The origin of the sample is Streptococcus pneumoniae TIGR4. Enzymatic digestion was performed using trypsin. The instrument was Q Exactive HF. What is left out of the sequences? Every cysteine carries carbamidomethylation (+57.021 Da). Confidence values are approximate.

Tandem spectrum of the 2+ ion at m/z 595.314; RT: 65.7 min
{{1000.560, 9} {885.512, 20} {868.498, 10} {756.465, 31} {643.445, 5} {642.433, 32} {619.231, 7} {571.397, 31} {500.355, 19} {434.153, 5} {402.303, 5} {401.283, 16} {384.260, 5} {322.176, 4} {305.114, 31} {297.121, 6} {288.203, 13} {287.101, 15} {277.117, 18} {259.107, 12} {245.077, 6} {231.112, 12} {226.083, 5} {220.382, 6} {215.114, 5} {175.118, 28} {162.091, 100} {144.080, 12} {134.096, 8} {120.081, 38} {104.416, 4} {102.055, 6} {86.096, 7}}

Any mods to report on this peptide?
Yes. On the peptide: acetylation on the N-terminus.

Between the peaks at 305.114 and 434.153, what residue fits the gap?
Observed difference: 129.039. Matching residue: glutamate (E). Residue mass: 129.043.

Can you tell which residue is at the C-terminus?
Arginine, R.

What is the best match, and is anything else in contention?
[+42.0106]-FDENAAVIIR
Confidence in the match: 85%
Lower-ranked matches: another sequence or form (15%)

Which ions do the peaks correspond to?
{"a1": 162.09, "imm(F)": 120.08, "y6": 642.43, "y7": 756.47, "b2": 305.11, "y5": 571.40, "y1": 175.12, "y8": 885.51, "y4": 500.36, "a2": 277.12, "y3": 401.28, "b2-H2O": 287.10, "y2": 288.20, "y8-NH3": 868.50, "y9": 1000.56, "b5": 619.23, "imm(L/I)": 86.10, "internal-DE": 245.08, "imm(E)": 102.06, "b3": 434.15, "y3-NH3": 384.26}

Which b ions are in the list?
b2, b3 and b5.

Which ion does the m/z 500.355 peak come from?
At m/z 500.355: y4, corresponding to the last 4 residues (VIIR), charge 1+.

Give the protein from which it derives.
Large ribosomal subunit protein uL14 (rplN, P0A473), residues 79 to 88.